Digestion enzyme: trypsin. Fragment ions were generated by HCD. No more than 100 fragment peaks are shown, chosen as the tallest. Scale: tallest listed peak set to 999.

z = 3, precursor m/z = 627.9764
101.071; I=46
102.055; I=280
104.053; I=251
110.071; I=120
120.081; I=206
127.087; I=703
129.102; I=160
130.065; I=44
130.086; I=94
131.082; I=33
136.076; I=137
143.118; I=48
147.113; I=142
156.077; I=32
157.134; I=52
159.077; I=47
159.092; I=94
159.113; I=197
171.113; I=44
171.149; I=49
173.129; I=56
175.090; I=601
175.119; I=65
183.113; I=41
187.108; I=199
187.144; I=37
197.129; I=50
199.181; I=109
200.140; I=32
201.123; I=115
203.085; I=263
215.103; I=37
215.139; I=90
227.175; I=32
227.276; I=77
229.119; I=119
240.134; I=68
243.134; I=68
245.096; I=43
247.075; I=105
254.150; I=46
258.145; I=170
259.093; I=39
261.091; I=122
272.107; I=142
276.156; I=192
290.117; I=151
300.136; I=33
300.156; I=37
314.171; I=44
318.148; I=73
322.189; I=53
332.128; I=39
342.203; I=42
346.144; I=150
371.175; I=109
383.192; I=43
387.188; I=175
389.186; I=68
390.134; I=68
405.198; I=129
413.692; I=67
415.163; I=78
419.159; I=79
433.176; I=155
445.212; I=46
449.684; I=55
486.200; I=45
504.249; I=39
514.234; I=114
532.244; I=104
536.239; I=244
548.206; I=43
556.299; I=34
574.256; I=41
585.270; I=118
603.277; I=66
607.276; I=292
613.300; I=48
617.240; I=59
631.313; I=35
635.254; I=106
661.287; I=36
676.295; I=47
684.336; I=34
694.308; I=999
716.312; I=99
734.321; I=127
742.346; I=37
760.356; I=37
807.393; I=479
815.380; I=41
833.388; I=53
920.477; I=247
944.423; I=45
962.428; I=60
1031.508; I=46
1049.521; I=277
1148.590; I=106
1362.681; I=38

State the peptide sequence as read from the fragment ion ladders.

The 3+ precursor at m/z 627.9764 corresponds to a neutral mass of 1880.907 Da.

Here is the y series, read from the C-terminus and starting from water plus a proton (19.018):
y1 147.113: +128.095 = K
y2 276.156: +129.043 = E
y3 405.198: +129.042 = E
y4 536.239: +131.041 = M
y5 607.276: +71.037 = A
y6 694.308: +87.032 = S
y7 807.393: +113.085 = L/I
y8 920.477: +113.084 = L/I
y9 1049.521: +129.044 = E
y10 1148.590: +99.069 = V
y12 1362.681: +214.091 = a gap that could be D + V
Remaining mass between the last y ion and MH+: 519.23 = a gap, not read here

Stepping through the b ions from the N-terminus, beginning from a proton (1.007):
b2 203.085: +202.078 = a gap that could be A + M, or C + V, or D + S, or T + T
b3 290.117: +87.032 = S
b4 389.186: +99.069 = V
b6 635.254: +246.068 = a gap that could be D + M
b7 734.321: +99.067 = V
b8 833.388: +99.067 = V
b9 962.428: +129.040 = E

Given the precursor mass, the b ion at 389.186 and the y ion at 1362.681 break bonds that are 131.05 apart: M
Given the precursor mass, the b ion at 635.254 and the y ion at 1362.681 break bonds that are 115.01 apart: D

That gives <gap 202.078>SVMDVVELLSAMEEK; these steps do not settle the rest. Read L as L or I.

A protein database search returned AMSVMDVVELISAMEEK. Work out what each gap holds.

202.078: AM, 202.078 by calculation
The whole peptide comes to 1880.893 Da, against 1880.907 measured.

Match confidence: probable
Labelled peaks:
m/z 694.308: y6
m/z 175.090: a2
m/z 807.393: y7
m/z 607.276: y5
m/z 102.055: immonium E
m/z 1049.521: y9
m/z 203.085: b2
m/z 104.053: immonium M
m/z 920.477: y8
m/z 536.239: y4
m/z 187.108: int. SV
m/z 159.113: int. SV-CO
m/z 276.156: y2
m/z 387.188: y3-H2O
m/z 258.145: y2-H2O
m/z 129.102: y1-H2O
m/z 433.176: int. SVMD
m/z 290.117: b3
m/z 346.144: int. VMD
m/z 147.113: y1
m/z 272.107: b3-H2O
m/z 405.198: y3
m/z 734.321: b7
m/z 261.091: int. ME
m/z 229.119: int. VE
m/z 201.123: int. IS
m/z 199.181: int. LI-CO
m/z 371.175: b4-H2O
m/z 1148.590: y10
m/z 635.254: b6
m/z 247.075: int. MD
m/z 716.312: b7-H2O
m/z 130.086: y1-NH3
m/z 215.139: int. EL-CO
m/z 419.159: int. SAME
m/z 318.148: int. MSV
m/z 390.134: int. MEE
m/z 389.186: b4
m/z 243.134: int. EL
m/z 962.428: b9
m/z 617.240: b6-H2O
m/z 173.129: int. IS-CO
m/z 833.388: b8
m/z 159.077: int. SA
m/z 676.295: y6-H2O
m/z 1031.508: y9-H2O
m/z 445.212: int. VMDV
m/z 944.423: b9-H2O
m/z 314.171: int. DVV
m/z 342.203: int. VEL
m/z 815.380: b8-H2O
m/z 183.113: int. IS-H2O
m/z 259.093: int. EE
m/z 332.128: int. AME
m/z 1362.681: y12
m/z 215.103: int. DV
m/z 131.082: int. SA-CO
m/z 300.136: int. MSV-H2O
m/z 227.175: int. LI